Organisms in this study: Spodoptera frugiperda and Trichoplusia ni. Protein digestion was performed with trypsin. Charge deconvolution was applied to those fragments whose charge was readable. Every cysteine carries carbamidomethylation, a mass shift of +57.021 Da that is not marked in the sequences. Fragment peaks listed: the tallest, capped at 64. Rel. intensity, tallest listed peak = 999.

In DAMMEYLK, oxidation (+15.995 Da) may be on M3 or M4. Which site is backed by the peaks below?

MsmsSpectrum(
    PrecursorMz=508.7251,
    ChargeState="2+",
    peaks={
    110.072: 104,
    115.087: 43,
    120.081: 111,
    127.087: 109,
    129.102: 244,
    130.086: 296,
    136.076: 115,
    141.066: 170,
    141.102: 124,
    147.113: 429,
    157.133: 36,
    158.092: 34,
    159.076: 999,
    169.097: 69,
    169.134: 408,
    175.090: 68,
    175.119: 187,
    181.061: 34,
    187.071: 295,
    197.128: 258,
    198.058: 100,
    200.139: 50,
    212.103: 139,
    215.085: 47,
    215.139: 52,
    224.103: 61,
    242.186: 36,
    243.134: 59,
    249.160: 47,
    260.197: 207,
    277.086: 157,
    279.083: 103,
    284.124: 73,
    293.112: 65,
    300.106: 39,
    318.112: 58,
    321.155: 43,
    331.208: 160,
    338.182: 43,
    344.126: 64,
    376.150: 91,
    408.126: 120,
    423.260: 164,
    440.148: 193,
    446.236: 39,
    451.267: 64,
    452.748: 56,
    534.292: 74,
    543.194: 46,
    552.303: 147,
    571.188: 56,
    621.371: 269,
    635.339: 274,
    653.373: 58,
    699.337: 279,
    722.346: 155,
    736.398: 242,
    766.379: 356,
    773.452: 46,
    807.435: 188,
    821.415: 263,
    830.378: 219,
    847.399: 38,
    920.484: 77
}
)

The modification lies on M4, hence DAMM[Oxidation]EYLK. Localization to M4 is in line with b3 at 318.112 and y5 at 699.337; localization to M3 is not.

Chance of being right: 0.99
Annotation: y1 +K 147.113, y2 +L 260.197, y3 +Y 423.260, y4 +E 552.303, y5 +M[Oxidation] 699.337, y6 +M 830.378, b2 +DA 187.071, b3 +M 318.112, y1-H2O 129.102, y1-NH3 130.086, y2-H2O 242.186, y4-H2O 534.292, y5-CH4SO 635.339, y6-CH4SO 766.379, a2 159.076, int MM[Oxidation]E 408.126, int M[Oxidation]EY 440.148, int MM[Oxidation]EY 571.188, immonium Y 136.076